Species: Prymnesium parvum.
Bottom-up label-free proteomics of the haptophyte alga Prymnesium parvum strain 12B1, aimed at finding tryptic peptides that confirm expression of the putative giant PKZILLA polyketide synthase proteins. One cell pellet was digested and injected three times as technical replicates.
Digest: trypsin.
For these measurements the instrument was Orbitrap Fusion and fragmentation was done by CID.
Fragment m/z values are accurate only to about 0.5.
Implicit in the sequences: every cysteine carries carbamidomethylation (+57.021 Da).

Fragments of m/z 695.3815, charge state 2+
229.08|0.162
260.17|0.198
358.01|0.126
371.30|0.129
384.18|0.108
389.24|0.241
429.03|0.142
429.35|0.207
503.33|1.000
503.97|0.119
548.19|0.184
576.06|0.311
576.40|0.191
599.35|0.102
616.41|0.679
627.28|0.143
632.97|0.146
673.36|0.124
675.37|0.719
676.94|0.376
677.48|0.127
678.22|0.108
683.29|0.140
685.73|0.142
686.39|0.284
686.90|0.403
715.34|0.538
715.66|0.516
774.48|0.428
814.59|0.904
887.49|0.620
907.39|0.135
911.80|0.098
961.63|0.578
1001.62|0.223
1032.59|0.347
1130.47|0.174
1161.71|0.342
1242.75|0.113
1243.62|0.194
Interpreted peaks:
y2 +LK 260.17
y3 +E 389.24
y4 +N 503.33
y5 +L 616.41
y6 +V 715.34
y7 +V 814.59
y8 +F 961.63
y9 +A 1032.59
y10 +E 1161.71
b2 +VE 229.08
b3 +E 358.01
b4 +A 429.35
b5 +F 576.06
b6 +V 675.37
b7 +V 774.48
b8 +L 887.49
b9 +N 1001.62
b10 +E 1130.47
b11 +L 1243.62
y3-H2O 371.30
y5-NH3 599.35
a5 548.19
p-H2O^2 686.39
Proposed sequence: VEEAFVVLNELK
How sure: 0.99
Not ruled out: nothing close
Modifications: none | Formula: C64H104N14O20 | Calculated monoisotopic mass: 1388.7551 Da | Matched intensity: 74% | Bond coverage: 10 of 11 | Organism: Prymnesium parvum | Observed mass: 1388.748 Da | Order not shown by the fragments: V1-E2